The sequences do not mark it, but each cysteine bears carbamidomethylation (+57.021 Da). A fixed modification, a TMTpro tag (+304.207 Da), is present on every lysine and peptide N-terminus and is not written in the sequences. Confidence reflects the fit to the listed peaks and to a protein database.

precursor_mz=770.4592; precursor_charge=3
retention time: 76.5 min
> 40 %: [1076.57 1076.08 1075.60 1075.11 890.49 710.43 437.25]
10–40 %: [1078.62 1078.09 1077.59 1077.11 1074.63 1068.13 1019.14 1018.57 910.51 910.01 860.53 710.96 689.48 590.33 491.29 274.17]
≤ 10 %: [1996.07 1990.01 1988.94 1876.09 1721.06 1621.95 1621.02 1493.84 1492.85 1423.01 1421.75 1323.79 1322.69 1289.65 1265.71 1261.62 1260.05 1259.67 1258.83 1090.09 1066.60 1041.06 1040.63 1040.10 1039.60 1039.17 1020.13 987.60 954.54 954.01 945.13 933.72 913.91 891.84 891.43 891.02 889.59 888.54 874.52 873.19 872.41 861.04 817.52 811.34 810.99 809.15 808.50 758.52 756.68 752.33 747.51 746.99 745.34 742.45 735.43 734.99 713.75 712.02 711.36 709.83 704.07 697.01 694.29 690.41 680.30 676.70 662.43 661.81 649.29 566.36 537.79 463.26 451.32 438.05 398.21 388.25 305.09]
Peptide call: WVVQAVKPVQYEVR
ID confidence: almost certain
Molecular formula: C96[13C]14H175N23[15N]4O26
Theoretical neutral mass: 2308.3553 Da
Precursor mass error: +0.2 ppm
Bonds covered: 12 of 13
Source protein: 2-epi-5-epi-valiolone synthase (KY5_0702, A0A291Q1V0)
Measured neutral mass: 2308.356 Da
Residues the ladder does not order: P8-V9
Explained peaks: y2 at 274.17 | y4 at 566.36 | y5 at 694.29 | y7 at 890.49 | y8 at 1322.69 | y8++ at 661.81 | y9 at 1421.75 | y10 at 1492.85 | y10++ at 746.99 | y11 at 1621.02 | y11++ at 810.99 | y13++ at 910.01 | b1 at 491.29 | b2 at 590.33 | b3 at 689.48 | b4 at 817.52 | b5 at 888.54 | b6 at 987.60 | b7++ at 710.43 | b9++ at 808.50 | b11++ at 954.01 | b12++ at 1018.57 | b13++ at 1068.13 | b11-H2O++ at 945.13 | a1 at 463.26 | y12++ or a5 at 860.53 | b3 isotope at 690.41 | b5 isotope at 889.59 | y8 isotope at 1323.79 | y10 isotope at 1493.84 | y11 isotope at 1621.95

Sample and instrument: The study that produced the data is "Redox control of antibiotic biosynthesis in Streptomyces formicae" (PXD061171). Sampled organism(s): Streptomyces formicae. Conditions of this sample: material: whole-cell biomass; medium: SFM agar; time: 5 days growth. Digestion was done with trypsin. Instrument = Orbitrap Eclipse; fragmentation = CID. Expect fragment mass errors of up to 0.5 m/z.